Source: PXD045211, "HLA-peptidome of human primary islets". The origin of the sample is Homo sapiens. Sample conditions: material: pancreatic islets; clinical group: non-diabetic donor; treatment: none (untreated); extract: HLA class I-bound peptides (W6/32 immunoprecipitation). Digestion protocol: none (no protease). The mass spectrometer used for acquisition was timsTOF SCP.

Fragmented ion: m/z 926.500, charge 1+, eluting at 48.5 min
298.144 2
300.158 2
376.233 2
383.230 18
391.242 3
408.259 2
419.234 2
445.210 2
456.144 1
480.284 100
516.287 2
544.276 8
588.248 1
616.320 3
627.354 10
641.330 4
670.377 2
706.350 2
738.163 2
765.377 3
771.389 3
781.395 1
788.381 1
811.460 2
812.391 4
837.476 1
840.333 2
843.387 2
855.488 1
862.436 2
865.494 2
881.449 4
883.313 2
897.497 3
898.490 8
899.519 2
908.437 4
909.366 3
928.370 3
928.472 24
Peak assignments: y4 at 383.230, y5 +P at 480.284, y6 +F at 627.354, b3 +AEV at 300.158, b5 +FP at 544.276, b6 +P at 641.330, a5 at 516.287, int PPPV at 391.242
Likeliest peptide: AEVFPPPVA (98%)
Chemical formula: C45H67N9O12
Bond coverage: 4 of 8
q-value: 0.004
Protein: SR-related and CTD-associated factor 8 (SCAF8, Q9UPN6)
Measured neutral mass: 925.493 Da
Order not fixed by the main ion series: A1-V3, P7-A9